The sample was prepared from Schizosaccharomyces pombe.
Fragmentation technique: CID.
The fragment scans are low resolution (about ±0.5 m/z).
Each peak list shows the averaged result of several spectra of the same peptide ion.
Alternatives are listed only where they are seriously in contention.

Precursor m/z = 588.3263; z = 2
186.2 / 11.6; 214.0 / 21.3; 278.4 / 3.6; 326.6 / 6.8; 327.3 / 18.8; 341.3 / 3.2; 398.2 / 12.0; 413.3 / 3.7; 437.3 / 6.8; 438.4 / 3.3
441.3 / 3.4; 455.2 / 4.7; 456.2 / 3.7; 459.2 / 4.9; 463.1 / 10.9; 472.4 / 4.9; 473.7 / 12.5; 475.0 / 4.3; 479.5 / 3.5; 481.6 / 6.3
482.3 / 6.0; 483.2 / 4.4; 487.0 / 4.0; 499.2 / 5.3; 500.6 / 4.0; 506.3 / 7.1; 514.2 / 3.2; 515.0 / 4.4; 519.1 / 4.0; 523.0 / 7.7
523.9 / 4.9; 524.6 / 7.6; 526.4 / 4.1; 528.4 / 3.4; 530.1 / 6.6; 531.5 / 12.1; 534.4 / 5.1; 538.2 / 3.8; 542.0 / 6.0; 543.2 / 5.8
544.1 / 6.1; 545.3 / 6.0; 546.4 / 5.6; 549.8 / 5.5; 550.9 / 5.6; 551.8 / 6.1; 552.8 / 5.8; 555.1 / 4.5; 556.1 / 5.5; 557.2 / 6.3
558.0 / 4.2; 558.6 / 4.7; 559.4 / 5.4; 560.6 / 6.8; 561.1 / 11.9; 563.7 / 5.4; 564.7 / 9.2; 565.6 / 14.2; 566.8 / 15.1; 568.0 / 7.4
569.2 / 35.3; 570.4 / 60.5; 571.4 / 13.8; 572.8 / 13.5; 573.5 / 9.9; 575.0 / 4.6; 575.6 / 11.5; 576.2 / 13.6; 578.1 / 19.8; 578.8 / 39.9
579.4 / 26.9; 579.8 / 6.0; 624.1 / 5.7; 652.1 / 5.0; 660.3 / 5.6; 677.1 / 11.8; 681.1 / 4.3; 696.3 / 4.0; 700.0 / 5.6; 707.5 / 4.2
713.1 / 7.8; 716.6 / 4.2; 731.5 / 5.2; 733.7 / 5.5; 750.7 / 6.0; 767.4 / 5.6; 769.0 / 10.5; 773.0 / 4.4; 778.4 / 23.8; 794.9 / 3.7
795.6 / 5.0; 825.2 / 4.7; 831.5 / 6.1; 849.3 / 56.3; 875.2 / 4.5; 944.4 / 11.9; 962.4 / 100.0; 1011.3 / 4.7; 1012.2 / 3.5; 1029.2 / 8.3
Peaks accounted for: 463.1 (y4), 576.2 (y5 +L), 778.4 (y7 +TT), 849.3 (y8 +A), 962.4 (y9 +I), 531.5 (y10²⁺ +V), 214.0 (b2 +NV), 398.2 (b4 +IA), 499.2 (b5 +T), 944.4 (y9-H2O), 696.3 (b7-NH3), 579.4 (parent-H2O²⁺)
Putative peptide: NVIATTLNAMK (almost certain)
Molecular formula: C50H90N14O16S; Calculated mass: 1174.6380 Da; Bond coverage: 7 of 10; From protein: Ribosome biogenesis protein rlp24 (rlp24, Q10353); Protein's organism: Schizosaccharomyces pombe; Stretches of unproven order: N8-K11